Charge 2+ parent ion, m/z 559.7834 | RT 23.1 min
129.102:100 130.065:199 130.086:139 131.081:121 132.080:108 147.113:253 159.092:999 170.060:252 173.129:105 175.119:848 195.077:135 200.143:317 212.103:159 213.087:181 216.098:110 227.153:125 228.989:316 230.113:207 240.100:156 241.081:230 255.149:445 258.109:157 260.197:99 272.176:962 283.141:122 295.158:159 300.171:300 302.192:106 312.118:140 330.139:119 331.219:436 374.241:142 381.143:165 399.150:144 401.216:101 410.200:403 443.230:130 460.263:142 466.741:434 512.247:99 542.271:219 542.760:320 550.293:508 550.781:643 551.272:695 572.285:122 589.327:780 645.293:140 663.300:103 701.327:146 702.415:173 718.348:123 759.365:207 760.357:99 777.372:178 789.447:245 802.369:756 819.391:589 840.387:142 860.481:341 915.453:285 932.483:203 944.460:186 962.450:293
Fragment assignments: {"159.092": "imm. W", "175.119": "y1", "272.176": "a2", "295.158": "y4^2", "300.171": "b2", "331.219": "y2", "401.216": "b3", "410.200": "y6^2", "443.230": "y3-NH3", "460.263": "y3", "466.741": "y7^2", "512.247": "b4-H2O", "550.781": "prec-H2O^2", "551.272": "prec-NH3^2", "572.285": "y4-NH3", "701.327": "y5-NH3", "718.348": "y5", "802.369": "y6-NH3", "819.391": "y6", "915.453": "y7-NH3", "932.483": "y7", "944.460": "b7"}
ID: WLTEEERR, high, 99%
Modified residues: none
Chemical formula: C48H75N15O16
Mass error: +0.6 ppm
Matched intensity: 50%
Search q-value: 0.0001
Measured neutral mass: 1117.552 Da
Order not shown by the fragments: none

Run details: Sample details: organism: Metallosphaera javensis; material: whole cells; treatment: none (host monoculture). Digestion enzyme: trypsin. The instrument in this experiment was Orbitrap Exploris 480; ions were fragmented by HCD.